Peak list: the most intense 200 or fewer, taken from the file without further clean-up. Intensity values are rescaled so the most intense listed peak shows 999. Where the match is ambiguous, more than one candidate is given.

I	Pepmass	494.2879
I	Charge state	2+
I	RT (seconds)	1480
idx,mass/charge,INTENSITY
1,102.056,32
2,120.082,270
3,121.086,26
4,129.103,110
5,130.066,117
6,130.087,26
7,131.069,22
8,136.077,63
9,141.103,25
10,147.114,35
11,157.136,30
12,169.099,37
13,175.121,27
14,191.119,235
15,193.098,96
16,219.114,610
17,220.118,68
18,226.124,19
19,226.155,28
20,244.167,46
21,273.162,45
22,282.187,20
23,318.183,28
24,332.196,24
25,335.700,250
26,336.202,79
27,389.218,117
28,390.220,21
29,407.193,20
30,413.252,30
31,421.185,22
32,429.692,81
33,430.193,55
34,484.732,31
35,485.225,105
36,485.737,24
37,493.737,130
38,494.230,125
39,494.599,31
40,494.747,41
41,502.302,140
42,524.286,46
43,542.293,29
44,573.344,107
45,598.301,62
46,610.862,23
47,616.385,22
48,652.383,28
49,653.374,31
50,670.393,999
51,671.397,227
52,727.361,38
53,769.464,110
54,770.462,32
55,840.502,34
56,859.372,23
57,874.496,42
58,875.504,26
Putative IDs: {"FAVPALGGQK": "99%"}
PTMs: none | Chemical formula: C46H74N12O12 | Monoisotopic mass: 986.5549 Da | Mass error: +6.4 ppm | Share of listed intensity explained: 71% | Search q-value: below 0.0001 | Neutral mass: 986.561 Da | Order not shown by the fragments: G8-Q9
Fragment annotation:
y7 670.393
b2 219.114
Imm-F 120.082
y7++ 335.700
a2 191.119
y7 M+1 671.397
y5 502.302
y4 389.218
y8 769.464
y1-H2O 129.103
y6 573.344
y7++ M+1 336.202
b2 M+1 220.118
internal-PALGGQ 524.286
internal-PA 169.099
y1 147.114
y9 840.502
y8 M+1 770.462
y7-NH3 653.374
b3 318.183
Imm-F M+1 121.086
y1-NH3 130.087
internal-PA-CO 141.103
y3 332.196
y4 M+1 390.220

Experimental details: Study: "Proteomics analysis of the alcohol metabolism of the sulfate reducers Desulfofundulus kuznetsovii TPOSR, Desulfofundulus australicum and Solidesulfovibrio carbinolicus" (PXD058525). Sample details: material: cells; genotype: wild type; treatment: electron donor: ethanol; dose: 20 mM; medium: sulfate basal medium with cobalt and vitamin B12; time: mid-exponential phase. The digest was prepared with trypsin. Measured on Orbitrap Exploris 480 (HCD).